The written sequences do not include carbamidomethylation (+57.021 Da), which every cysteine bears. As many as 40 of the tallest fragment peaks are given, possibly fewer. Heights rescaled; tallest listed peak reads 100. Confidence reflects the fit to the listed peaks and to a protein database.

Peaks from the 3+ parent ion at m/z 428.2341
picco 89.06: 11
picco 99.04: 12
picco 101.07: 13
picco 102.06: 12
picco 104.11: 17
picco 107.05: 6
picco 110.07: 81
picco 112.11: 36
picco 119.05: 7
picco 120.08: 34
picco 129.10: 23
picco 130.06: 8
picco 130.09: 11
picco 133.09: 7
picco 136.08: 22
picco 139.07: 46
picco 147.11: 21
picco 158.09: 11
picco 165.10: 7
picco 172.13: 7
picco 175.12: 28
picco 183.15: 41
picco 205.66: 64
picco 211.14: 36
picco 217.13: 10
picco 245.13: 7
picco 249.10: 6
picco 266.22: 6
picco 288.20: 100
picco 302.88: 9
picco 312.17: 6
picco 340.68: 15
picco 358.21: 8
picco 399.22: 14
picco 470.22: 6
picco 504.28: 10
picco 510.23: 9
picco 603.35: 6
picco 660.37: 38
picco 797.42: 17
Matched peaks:
- 175.12: y1
- 288.20: y2
- 504.28: y4
- 603.35: y5
- 660.37: y6
- 797.42: y7
- 399.22: y7(2+)
- 211.14: b2
- 358.21: b3
- 312.17: b5(2+)
- 340.68: b6(2+)
- 158.09: y1-17
- 112.11: a1
- 183.15: a2
- 470.22: int. FQHG
- 101.07: Q immonium
- 110.07: H immonium
- 120.08: F immonium
Interpretation: (+26)-IAFQHGVTDLR (probable)
Bond coverage: 8 of 10
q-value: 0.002
Protein match: Myosin-binding protein C, cardiac-type (Mybpc3, Q3UIK0)
Order not shown by the fragments: I1-A2, T8-D9

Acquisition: Derived from Mus musculus. Sample details: treatment: anti-MCCA antibody pull-down. Proteolytic enzyme: trypsin. Mass spectrometer Q Exactive, fragmentation HCD.